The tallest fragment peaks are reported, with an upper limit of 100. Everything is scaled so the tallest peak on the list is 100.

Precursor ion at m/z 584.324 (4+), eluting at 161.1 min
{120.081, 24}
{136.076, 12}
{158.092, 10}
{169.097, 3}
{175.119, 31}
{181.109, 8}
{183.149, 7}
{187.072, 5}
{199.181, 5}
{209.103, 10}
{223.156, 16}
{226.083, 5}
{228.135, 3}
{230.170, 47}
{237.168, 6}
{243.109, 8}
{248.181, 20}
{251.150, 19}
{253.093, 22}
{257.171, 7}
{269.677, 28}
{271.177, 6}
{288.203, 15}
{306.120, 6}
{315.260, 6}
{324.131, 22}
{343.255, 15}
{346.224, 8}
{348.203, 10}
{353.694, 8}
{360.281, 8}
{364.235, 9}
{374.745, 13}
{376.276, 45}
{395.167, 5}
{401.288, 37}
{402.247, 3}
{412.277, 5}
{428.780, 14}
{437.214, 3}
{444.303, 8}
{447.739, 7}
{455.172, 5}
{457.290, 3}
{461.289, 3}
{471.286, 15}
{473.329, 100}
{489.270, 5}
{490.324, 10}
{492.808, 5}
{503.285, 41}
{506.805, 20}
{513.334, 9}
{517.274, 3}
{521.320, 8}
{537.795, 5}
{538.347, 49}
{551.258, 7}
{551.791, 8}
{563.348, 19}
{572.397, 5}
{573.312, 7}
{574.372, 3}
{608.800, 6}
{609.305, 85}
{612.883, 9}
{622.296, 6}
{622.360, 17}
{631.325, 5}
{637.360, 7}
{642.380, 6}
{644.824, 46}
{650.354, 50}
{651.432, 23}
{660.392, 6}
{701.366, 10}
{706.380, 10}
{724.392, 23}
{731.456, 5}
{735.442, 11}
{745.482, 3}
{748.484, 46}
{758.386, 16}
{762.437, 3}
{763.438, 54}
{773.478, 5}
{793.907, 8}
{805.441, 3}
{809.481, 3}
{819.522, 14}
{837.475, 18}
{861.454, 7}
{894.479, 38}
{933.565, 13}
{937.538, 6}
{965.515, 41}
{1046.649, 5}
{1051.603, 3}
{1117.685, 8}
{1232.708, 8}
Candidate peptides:
- [TMT6plex]-IC[Carbamidomethyl]FLMAHDALNAPLHILR, 0.99
Elemental formula: C103[13C]4H173N28[15N]O25S2; Calculated monoisotopic mass: 2333.2703 Da; Cleavages seen: 17 of 17; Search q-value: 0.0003; Protein match: Zinc finger ZZ-type and EF-hand domain-containing protein 1 (ZZEF1, O43149); Residues: 2465-2482; Protein's organism: Homo sapiens; Measured neutral mass: 2333.267 Da; Order not fixed by the main ion series: none
Peak identities: 120.081 (immonium F) | 158.092 (y1-NH3) | 169.097 (internal-AP) | 175.119 (y1) | 181.109 (internal-AH-CO) | 187.072 (internal-DA) | 209.103 (internal-AH) | 223.156 (internal-LH-CO) | 228.135 (internal-LN) | 230.170 (tag ion) | 251.150 (internal-LH) | 253.093 (internal-HD) | 269.677 (y4^2) | 271.177 (y2-NH3) | 288.203 (y2) | 315.260 (a1) | 324.131 (internal-AHD) | 343.255 (b1) | 348.203 (internal-PLH) | 364.235 (internal-LHI) | 374.745 (y6^2) | 395.167 (internal-AHDA) | 401.288 (y3) | 437.214 (internal-HDAL) | 455.172 (internal-MAHD) | 461.289 (internal-PLHI) | 503.285 (b2) | 521.320 (y4-NH3) | 538.347 (y4) | 551.791 (b7^2) | 574.372 (internal-PLHIL) | 609.305 (b8^2) | 622.360 (a3) | 644.824 (b9^2) | 650.354 (b3) | 651.432 (y5) | 701.366 (b10^2) | 731.456 (y6-NH3) | 735.442 (a4) | 748.484 (y6) | 758.386 (b11^2) | 763.438 (b4) | 793.907 (b12^2) | 819.522 (y7) | 894.479 (b5) | 933.565 (y8) | 965.515 (b6) | 1046.649 (y9) | 1117.685 (y10) | 1232.708 (y11)

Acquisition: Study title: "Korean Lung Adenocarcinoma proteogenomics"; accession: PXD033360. Origin (species): Homo sapiens. Sample conditions: material: lung tissue; clinical group: never-smoker lung adenocarcinoma without EGFR or ALK alteration; extract: tryptic peptides, high-pH reversed-phase fraction, global proteome; fraction: 6. Proteins were proteolysed with trypsin. For these measurements the instrument was Q Exactive and fragmentation was done by HCD.